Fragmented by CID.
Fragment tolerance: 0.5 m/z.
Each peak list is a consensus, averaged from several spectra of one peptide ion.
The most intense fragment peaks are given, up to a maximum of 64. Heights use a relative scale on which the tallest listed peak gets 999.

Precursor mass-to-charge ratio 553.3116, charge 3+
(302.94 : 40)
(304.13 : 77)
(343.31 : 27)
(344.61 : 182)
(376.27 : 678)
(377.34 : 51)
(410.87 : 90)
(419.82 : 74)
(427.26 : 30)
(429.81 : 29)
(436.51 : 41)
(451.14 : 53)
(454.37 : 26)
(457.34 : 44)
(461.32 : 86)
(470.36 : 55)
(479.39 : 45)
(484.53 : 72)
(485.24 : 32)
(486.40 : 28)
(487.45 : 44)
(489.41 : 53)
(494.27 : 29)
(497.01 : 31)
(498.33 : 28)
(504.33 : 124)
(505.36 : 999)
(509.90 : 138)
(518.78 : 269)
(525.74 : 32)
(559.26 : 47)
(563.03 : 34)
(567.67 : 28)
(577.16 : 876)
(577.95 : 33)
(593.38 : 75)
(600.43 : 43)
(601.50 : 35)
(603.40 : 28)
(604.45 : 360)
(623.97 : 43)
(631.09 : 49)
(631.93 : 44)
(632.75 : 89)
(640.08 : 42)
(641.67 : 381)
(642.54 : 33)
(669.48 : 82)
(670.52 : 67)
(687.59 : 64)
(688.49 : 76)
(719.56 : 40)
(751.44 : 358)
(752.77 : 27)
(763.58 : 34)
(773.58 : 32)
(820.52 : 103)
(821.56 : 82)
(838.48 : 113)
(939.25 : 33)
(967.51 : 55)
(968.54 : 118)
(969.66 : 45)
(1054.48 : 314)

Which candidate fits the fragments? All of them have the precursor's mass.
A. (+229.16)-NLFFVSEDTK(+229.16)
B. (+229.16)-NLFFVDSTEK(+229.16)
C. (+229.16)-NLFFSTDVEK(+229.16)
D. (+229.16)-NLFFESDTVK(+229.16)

(+229.16)-NLFFSTDVEK(+229.16), candidate C.

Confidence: 0.99
Annotated peaks: y2 at 505.36, b8++ at 577.16, y1 at 376.27, b9++ at 641.67, y3 at 604.45, b4 at 751.44, b7 or y7 at 1054.48, b7-H2O++ or y7-H2O++ at 518.78, b5 at 838.48, y5 at 820.52, y5++ or b5-H2O++ at 410.87, b9-H2O++ at 632.75, b6-H2O++ at 461.32, b5++ at 419.82, b6++ at 470.36, y1 13C at 377.34, b2 at 457.34, y4 at 719.56, y6++ at 454.37